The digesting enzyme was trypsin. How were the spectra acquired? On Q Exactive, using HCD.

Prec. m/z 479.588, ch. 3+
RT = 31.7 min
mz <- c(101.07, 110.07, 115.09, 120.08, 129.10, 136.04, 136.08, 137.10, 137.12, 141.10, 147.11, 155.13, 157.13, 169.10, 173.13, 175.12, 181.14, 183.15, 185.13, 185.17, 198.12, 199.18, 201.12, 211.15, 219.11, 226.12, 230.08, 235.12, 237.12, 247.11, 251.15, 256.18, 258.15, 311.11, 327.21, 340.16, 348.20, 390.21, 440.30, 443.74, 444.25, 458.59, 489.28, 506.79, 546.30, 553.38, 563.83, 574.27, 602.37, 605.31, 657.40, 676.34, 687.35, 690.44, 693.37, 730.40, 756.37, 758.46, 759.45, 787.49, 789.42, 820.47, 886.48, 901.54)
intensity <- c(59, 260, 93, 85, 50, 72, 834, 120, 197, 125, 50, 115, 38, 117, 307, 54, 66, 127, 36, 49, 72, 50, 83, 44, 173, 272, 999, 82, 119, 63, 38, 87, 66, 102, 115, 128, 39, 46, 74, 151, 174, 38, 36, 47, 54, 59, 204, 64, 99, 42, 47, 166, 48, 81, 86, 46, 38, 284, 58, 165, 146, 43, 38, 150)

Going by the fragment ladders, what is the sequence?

A precursor at m/z 479.588 with charge 3+ means a neutral mass of 1435.742 Da.

The y ladder begins at 19.018 (water plus a proton) and is read from the C-terminus:
y1 155.13: +136.11 = K(+8.01)
y2 256.18: +101.05 = T
y3 327.21: +71.03 = A
y4 440.30: +113.09 = L/I
y5 553.38: +113.08 = L/I
y6 690.44: +137.06 = H
y7 787.49: +97.05 = P
y8 901.54: +114.05 = N
From the final y ion to the whole peptide (MH+): 535.21 = a gap, left open

Combined: {535.21}NPHLLATK(+8.01). These steps give only the mass of each gap. Mass does not tell L from I, so L stands for either.

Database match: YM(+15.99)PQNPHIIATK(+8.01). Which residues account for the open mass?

YM(+15.99)PQ accounts for the 535.21 gap (calc. 535.210).
The peptide's calculated mass is 1435.737 Da.

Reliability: 99%
Assignments:
ion	m/z
Q immonium	101.07
H immonium	110.07
Y immonium	136.08
y1-H2O	137.12
y1	155.13
b2-CH4SO	247.11
y2	256.18
b2	311.11
y3	327.21
internal PQN	340.16
internal PHI	348.20
y4	440.30
y9-NH3²⁺	506.79
y5	553.38
y10²⁺	563.83
internal PQNPH	574.27
internal PQNPHI	687.35
y6	690.44
y7	787.49
y8	901.54